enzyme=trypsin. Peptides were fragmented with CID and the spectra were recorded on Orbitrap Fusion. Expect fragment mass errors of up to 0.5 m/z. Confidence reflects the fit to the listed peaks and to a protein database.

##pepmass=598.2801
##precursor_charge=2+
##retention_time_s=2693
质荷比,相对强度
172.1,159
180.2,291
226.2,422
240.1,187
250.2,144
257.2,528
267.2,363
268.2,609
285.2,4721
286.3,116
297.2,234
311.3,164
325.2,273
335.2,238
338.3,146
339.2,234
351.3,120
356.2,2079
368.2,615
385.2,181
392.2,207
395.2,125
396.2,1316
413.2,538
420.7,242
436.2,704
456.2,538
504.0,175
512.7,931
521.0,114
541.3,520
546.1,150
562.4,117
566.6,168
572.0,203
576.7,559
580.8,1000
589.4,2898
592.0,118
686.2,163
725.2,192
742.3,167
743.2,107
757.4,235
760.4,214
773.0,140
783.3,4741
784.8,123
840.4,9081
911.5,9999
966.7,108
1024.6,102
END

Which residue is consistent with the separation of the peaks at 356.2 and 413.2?
Spacing 57.0 -> glycine (G), residue mass 57.0.

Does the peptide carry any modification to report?
Yes. What should be reported: carbamidomethylation on C10.

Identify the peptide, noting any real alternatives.
- NGLAGPSYTC[+57.0215]R: 99%

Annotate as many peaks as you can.
* 911.5 = y8
* 840.4 = y7
* 783.3 = y6
* 285.2 = b3
* 589.4 = prec-H2O++
* 356.2 = b4
* 396.2 = b5-NH3
* 512.7 = y9++
* 436.2 = y3
* 268.2 = b3-NH3
* 413.2 = b5
* 456.2 = y8++
* 257.2 = a3
* 541.3 = y10++
* 267.2 = b3-H2O
* 420.7 = y7++
* 335.2 = y2
* 339.2 = b4-NH3
* 760.4 = b8
* 392.2 = y6++

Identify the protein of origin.
Tenascin (PAPYR_951, A0ABQ8UT77), residues 825 to 835.

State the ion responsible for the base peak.
m/z 911.5 is assigned as y8, that is, the last 8 residues (AGPSYTCR), charge 1+.

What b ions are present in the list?
b3, b4, b5 and b8.

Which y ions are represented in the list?
y2, y3, y6, y7, y8, y9 and y10.